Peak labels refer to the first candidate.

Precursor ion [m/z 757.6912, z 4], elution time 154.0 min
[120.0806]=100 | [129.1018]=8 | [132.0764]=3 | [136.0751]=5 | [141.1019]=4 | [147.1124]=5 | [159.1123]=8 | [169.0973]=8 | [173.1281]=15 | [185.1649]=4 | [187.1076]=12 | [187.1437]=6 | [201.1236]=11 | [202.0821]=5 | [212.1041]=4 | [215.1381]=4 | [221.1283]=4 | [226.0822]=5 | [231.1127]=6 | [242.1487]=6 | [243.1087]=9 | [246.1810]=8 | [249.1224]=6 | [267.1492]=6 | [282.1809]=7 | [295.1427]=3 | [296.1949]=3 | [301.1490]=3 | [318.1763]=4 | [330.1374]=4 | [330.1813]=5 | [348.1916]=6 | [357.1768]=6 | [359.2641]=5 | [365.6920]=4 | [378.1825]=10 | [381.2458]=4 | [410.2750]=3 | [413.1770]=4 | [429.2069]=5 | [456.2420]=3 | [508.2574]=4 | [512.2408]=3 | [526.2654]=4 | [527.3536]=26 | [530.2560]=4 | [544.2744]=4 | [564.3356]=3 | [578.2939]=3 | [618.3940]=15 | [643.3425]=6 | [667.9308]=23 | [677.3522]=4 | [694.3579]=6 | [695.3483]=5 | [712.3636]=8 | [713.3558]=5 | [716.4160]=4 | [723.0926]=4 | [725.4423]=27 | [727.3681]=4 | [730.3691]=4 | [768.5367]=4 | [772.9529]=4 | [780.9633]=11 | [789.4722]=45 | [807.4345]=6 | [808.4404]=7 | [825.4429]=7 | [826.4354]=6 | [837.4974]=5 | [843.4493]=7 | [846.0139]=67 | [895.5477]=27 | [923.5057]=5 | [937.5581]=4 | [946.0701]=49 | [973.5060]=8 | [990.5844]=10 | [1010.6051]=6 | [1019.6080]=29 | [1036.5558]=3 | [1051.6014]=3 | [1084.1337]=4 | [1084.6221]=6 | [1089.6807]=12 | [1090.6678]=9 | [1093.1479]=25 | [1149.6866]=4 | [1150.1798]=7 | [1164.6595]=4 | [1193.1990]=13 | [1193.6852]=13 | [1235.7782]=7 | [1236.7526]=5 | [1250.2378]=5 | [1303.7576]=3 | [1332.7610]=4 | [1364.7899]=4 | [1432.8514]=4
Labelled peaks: [(147.1124, "y1"), (246.1810, "y2"), (359.2641, "y3"), (527.3536, "y5"), (768.5367, "y7"), (1235.7782, "y11"), (618.3940, "y11++"), (667.9308, "y12++"), (725.4423, "y13++"), (789.4722, "y14++"), (846.0139, "y15++"), (564.3356, "y15+++"), (895.5477, "y16++"), (946.0701, "y17++"), (1019.6080, "y18++"), (1093.1479, "y19++"), (1149.6866, "y20++"), (1193.1990, "y21++"), (187.1076, "b2"), (301.1490, "b3"), (429.2069, "b4"), (530.2560, "b5"), (643.3425, "b6"), (730.3691, "b7"), (843.4493, "b8"), (129.1018, "y1-H2O"), (1432.8514, "y13-NH3"), (780.9633, "y14-NH3++"), (837.4974, "y15-NH3++"), (937.5581, "y17-NH3++"), (1010.6051, "y18-H2O++"), (1084.1337, "y19-H2O++"), (1084.6221, "y19-NH3++"), (169.0973, "b2-H2O"), (512.2408, "b5-H2O"), (712.3636, "b7-H2O"), (713.3558, "b7-NH3"), (825.4429, "b8-H2O"), (826.4354, "b8-NH3"), (973.5060, "b9-NH3"), (159.1123, "a2"), (173.1281, "int. LS-CO"), (187.1437, "int. TL-CO"), (201.1236, "int. LS"), (202.0821, "int. SN"), (215.1381, "int. TL"), (221.1283, "int. FT-CO"), (231.1127, "int. FT-H2O"), (242.1487, "int. LQ"), (243.1087, "int. NQ"), (249.1224, "int. FT"), (267.1492, "int. FF-CO"), (282.1809, "int. PAI"), (295.1427, "int. FF"), (296.1949, "int. VPV"), (330.1813, "int. SLF-H2O"), (348.1916, "int. SLF"), (357.1768, "int. LQD"), (410.2750, "int. LKPA"), (456.2420, "int. VLQD"), (120.0806, "F immonium"), (1150.1798, "y20++ 13C")]
Proposed sequence: VSNQTLSLFFTVLQDVPVRDLKPAIVK
Probability: 0.99
Also possible: none found
Modifications: none | Chemical formula: C140H231N35O39 | Calculated mass: 3026.7168 Da | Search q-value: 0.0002 | Protein match: Alpha-2-macroglobulin (A2M, P01023) | Taxon: Homo sapiens | Measured neutral mass: 3026.736 Da | Order not fixed by the main ion series: V1-S2, P17-D20, L21-K22, P23-A24

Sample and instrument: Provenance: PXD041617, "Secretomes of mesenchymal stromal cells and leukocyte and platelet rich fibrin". This one is from Homo sapiens. The study compares the secreted proteome of human bone marrow mesenchymal stromal cells with that of leukocyte- and platelet-rich fibrin, an established growth-factor therapy, in the context of wound healing and regeneration. Conditioned media from three donors per group were analysed by label-free quantitative proteomics, with an additional pooled sample per group. Sample conditions: material: L-PRF conditioned medium; extract: conditioned medium, 3 kDa ultrafiltration. Proteolysis: trypsin. For these measurements the instrument was LTQ Orbitrap Elite and fragmentation was done by HCD.